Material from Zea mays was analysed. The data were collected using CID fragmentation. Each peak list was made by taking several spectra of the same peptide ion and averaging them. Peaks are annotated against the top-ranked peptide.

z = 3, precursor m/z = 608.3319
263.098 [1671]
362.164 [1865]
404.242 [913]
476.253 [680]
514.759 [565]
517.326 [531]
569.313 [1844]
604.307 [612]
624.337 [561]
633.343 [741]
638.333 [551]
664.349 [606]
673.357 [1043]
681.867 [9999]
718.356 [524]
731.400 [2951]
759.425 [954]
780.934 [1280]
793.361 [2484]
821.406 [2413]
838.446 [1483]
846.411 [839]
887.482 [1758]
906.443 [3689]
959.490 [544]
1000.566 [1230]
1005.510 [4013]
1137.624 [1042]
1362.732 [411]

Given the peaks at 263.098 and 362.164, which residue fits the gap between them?
The two peaks differ by 99.066; this matches valine (V), residue mass 99.068.

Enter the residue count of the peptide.
It has 16 residues.

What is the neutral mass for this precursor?
First m/z − 1.00728, then × 3: 1821.974 Da.

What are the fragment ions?
- 404.24: y4
- 517.33: y5 +I
- 759.43: y7 +NQ
- 887.48: y8 +Q
- 1000.57: y9 +I
- 1137.62: y10 +H
- 569.31: y10++
- 633.34: y11++ +Q
- 1362.73: y12 +P
- 681.87: y12++
- 731.40: y13++ +V
- 780.93: y14++ +V
- 838.45: y15++ +D
- 263.10: b2 +FD
- 362.16: b3 +V
- 624.34: y11-H2O++
- 673.36: y12-NH3++
- 476.25: int. PQHI
- 604.31: int. PQHIQ
- 718.36: int. PQHIQN

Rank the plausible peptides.
#1 FDVVPQHIQNQISVAK 0.99